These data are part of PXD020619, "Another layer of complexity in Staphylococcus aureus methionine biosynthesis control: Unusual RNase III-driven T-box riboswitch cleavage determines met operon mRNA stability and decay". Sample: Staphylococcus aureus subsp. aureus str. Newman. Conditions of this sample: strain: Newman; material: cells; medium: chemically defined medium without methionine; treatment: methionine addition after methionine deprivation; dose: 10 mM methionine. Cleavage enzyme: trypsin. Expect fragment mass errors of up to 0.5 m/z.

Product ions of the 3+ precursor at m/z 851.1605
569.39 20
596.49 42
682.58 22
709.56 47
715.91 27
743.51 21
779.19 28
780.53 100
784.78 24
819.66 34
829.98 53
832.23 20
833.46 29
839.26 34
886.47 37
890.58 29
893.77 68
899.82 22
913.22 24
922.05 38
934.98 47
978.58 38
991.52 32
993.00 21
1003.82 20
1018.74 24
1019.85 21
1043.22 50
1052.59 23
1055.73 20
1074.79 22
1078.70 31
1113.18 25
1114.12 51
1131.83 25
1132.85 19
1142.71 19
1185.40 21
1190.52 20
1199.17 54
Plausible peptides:
- HVFVIIGVILC[+57.0215]IC[+57.0215]IVVTAIHFK | 90%
Molecular formula: C122H199N29O26S2
Calculated mass: 2550.4583 Da
Bond coverage: 3 of 21
Species: Staphylococcus aureus
Neutral mass: 2550.460 Da
Order not shown by the fragments: H1-I6, V8-I14, V15-K22
Fragment ions:
| m/z | ion |
|---|---|
| 596.49 | b5 or y15(3+) |
| 709.56 | b6 |
| 819.66 | b14(2+) |
| 893.77 | y15(2+) |
| 913.22 | y16-H2O(2+) |
| 922.05 | y16(2+) |
| 978.58 | b9 or y17(2+) |